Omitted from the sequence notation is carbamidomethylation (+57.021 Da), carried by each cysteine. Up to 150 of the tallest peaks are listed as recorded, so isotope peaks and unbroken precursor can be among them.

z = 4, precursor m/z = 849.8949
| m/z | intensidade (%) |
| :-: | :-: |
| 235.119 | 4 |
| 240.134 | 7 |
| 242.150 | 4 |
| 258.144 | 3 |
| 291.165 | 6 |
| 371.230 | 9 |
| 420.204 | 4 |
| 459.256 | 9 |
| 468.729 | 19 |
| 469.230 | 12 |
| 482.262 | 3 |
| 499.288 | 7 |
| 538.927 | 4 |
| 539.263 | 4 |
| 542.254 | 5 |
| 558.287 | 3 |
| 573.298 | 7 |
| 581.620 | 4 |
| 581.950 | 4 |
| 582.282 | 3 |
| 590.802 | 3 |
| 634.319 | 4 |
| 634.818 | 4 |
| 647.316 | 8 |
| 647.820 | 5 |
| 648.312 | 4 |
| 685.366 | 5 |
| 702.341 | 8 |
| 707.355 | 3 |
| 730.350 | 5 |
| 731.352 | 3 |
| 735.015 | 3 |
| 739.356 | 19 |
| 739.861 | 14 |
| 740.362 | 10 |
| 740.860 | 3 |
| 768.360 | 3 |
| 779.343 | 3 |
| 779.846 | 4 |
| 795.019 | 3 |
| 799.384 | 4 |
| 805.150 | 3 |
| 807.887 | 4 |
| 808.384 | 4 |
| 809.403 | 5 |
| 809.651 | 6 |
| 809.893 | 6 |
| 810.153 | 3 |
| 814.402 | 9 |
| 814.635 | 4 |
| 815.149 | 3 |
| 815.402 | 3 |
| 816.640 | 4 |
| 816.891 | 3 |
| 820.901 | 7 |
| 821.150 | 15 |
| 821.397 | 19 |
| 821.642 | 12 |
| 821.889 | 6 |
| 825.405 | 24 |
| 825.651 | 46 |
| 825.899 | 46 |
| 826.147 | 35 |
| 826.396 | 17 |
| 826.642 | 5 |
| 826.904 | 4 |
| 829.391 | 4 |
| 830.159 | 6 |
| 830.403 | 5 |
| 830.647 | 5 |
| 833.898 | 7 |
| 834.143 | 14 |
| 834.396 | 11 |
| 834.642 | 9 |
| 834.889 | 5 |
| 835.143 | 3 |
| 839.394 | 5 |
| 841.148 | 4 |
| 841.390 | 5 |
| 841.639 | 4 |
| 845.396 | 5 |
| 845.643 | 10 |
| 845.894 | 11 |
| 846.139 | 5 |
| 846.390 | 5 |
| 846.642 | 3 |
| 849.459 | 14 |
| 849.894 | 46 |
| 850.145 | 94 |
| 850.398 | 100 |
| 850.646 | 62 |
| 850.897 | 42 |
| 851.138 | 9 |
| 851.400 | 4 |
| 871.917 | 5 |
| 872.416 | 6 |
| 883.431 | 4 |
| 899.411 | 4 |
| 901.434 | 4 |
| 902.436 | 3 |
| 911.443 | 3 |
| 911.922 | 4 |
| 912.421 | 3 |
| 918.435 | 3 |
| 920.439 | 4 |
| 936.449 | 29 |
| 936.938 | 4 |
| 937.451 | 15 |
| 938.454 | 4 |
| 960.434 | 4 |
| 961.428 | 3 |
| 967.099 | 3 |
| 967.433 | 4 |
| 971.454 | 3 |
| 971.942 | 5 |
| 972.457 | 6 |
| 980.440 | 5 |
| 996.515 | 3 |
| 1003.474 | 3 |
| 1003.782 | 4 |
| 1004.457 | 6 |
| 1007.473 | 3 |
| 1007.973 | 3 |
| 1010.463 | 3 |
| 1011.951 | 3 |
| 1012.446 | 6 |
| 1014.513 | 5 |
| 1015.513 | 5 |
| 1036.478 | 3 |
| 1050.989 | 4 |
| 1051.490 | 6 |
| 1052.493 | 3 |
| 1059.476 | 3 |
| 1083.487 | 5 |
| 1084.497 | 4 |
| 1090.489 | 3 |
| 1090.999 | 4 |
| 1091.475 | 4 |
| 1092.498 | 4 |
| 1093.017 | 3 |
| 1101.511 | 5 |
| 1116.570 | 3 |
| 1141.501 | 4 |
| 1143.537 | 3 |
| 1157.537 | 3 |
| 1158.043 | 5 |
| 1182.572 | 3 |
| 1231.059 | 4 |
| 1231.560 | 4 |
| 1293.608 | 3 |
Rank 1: KEIQWESLTT(ph)SAAEGAHPSPLM(ox)PHENPASGK
ID confidence: low, 50%
Not ruled out: KEIQWESLTTS(ph)AAEGAHPSPLM(ox)PHENPASGK (very low, 25%); KEIQWESLT(ph)TSAAEGAHPSPLM(ox)PHENPASGK (very low, 20%)
Too few site-determining ions to place the modification firmly.
Species: Homo sapiens
Observed mass: 3395.550 Da
Explained peaks (first sequence):
- y3, 291.165
- y5, 459.256
- y6, 573.298
- y7, 702.341
- y8, 839.394
- y8(2+), 420.204
- y9, 936.449
- y9(2+), 468.729
- y10, 1083.487
- y10(2+), 542.254
- y12, 1293.608
- y12(2+), 647.316
- y14(2+), 739.356
- y15(2+), 807.887
- y15(3+), 538.927
- y17(2+), 871.917
- y17(3+), 581.620
- y19(2+), 971.942
- y20(2+), 1007.473
- y21(2+), 1050.989
- y22(2+), 1141.501
- y23(3+), 795.019
- b2, 258.144
- b3, 371.230
- b4, 499.288
- b5, 685.366
- b6, 814.402
- b7, 901.434
- b8, 1014.513
- b9(2+), 558.287
- b17(2+), 960.434
- b21(2+), 1157.537
- b22(2+), 1231.059
- b27(3+), 1012.446
- y8-18, 821.397
- y9-18, 918.435
- y14-64(2+), 707.355
- y14-18(2+), 730.350
- y15-17(2+), 799.384
- y16-18(2+), 834.396
- b2-18, 240.134
- b4-17, 482.262
- b7-18, 883.431
- b8-18, 996.515
- b17-98(2+), 911.443
- b19-98(2+), 1003.474
- b20-17(2+), 1092.498
- precursor-98(4+), 825.405
- precursor-64(4+), 833.898
- precursor-18(4+), 845.396
- precursor-17(4+), 845.643
- precursor(4+), 849.894
- internal-HP, 235.119
- internal-IQ, 242.150
- y9(2+) iso1, 469.230
- y15(3+) iso1, 539.263
- y17(3+) iso1, 581.950
- y17(3+) iso2, 582.282
- y12(2+) iso1, 647.820
- y12(2+) iso2, 648.312
- y14(2+) iso1, 739.861
- y14(2+) iso2, 740.362
- y14(2+) iso3, 740.860
- y15(2+) iso1, 808.384
- b6 iso1, 815.402
- precursor-98(4+) iso1, 825.651
- precursor-98(4+) iso2, 825.899
- precursor-98(4+) iso3, 826.147
- precursor-64(4+) iso1, 834.143
- y16-18(2+) iso1, 834.889
- precursor-17(4+) iso1, 845.894
- precursor-17(4+) iso2, 846.139
- precursor-17(4+) iso3, 846.390
- precursor(4+) iso1, 850.145
- precursor(4+) iso2, 850.398
- precursor(4+) iso3, 850.646
- y17(2+) iso1, 872.416
- b7 iso1, 902.436
- y9 iso1, 937.451
- y9 iso2, 938.454
- y19(2+) iso1, 972.457
- y20(2+) iso1, 1007.973
- b8 iso1, 1015.513
- y21(2+) iso1, 1051.490
- y10 iso1, 1084.497
- b20-17(2+) iso1, 1093.017
- b21(2+) iso1, 1158.043
- b22(2+) iso1, 1231.560

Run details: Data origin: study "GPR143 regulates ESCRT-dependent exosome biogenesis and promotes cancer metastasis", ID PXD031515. This sample is of Homo sapiens origin. Spectra were acquired on Q Exactive.